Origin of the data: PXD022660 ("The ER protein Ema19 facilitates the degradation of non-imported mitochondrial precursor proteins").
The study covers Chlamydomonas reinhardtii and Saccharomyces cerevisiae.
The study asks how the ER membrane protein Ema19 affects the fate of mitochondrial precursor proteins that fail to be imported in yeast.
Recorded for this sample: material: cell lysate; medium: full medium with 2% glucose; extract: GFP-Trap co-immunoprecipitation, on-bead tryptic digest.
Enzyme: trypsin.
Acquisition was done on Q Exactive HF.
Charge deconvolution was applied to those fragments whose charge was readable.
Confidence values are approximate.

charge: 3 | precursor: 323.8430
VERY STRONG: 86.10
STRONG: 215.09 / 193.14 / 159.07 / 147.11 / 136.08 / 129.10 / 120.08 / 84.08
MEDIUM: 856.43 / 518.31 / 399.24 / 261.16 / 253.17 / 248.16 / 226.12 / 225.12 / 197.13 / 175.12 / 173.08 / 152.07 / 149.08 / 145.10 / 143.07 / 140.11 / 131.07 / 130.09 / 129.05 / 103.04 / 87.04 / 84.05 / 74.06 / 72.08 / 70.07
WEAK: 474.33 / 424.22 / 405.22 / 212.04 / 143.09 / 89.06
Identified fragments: 147.11 [y1]; 74.06 [y1++]; 261.16 [y2]; 424.22 [y3]; 856.43 [y6]; 399.24 [b3]; 129.10 [y1-H2O]; 130.09 [y1-NH3]; 253.17 [b2-NH3]; 84.05 [immonium E-H2O]; 84.08 [immonium K-NH3]; 86.10 [immonium L/I]; 120.08 [immonium F]; 136.08 [immonium Y]
Best candidate: IREFYNK - 99%
Theoretical neutral mass: 968.5080 Da; Explained intensity: 50%; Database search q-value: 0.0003; Protein: Mannan polymerase II complex ANP1 subunit (ANP1, P32629); Position in protein: 382-388